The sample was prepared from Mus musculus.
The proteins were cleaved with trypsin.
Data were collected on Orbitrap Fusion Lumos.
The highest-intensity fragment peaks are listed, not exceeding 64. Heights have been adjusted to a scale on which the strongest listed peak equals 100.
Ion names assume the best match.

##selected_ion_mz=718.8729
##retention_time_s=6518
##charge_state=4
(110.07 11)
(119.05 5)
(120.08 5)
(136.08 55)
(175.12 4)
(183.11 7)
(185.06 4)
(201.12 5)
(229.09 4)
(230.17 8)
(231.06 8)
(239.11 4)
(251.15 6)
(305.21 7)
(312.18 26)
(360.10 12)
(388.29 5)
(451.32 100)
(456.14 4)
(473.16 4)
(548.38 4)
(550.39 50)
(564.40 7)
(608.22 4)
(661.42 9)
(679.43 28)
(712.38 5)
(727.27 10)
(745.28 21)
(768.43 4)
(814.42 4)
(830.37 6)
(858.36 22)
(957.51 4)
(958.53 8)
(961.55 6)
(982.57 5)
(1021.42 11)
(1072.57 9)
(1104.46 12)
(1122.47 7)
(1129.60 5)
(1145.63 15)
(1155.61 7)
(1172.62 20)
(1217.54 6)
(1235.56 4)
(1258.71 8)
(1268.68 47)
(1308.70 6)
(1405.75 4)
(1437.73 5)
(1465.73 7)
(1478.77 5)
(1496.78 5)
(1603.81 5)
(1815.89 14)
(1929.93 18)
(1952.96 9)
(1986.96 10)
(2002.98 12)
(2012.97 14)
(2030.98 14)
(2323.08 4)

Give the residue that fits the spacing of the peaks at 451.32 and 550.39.
The difference is 99.07, which corresponds to valine (V), residue mass 99.07.

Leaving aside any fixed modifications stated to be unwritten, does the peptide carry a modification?
Yes. To be listed: a TMTpro tag on K21.

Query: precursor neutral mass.
The calculation (m/z − 1.00728) × 4 returns 2871.462 Da.

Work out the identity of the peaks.
imm(H) at 110.07, imm(F) at 120.08, imm(Y) at 136.08, b_2 at 231.06, internal TH at 239.11, internal HL at 251.15, whole tag at 305.21, b_3 at 360.10, y_1 at 451.32, y_2 at 550.39, b_5 at 608.22, y_3-H2O at 661.42, y_3 at 679.43, b_6-H2O at 727.27, b_6 at 745.28, a_7 at 830.37, b_7 at 858.36, b_8 at 1021.42, b_9-H2O at 1104.46, b_9 at 1122.47, b_10-H2O at 1217.54, b_10 at 1235.56, b_13 at 1603.81, b_15 at 1815.89, b_16 at 1929.93, a_17 at 2002.98, b_17-H2O at 2012.97, b_17 at 2030.98, b_19 at 2323.08

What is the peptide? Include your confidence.
DDEFTHLYTLIVRPDNTYEVK[+304.2071], probability 0.99

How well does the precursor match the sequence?
Calc. m/z 718.8727, error +0.3 ppm.

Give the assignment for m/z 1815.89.
m/z 1815.89 is b_15: the first 15 residues (DDEFTHLYTLIVRPD), charge 1+.

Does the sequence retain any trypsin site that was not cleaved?
No, none.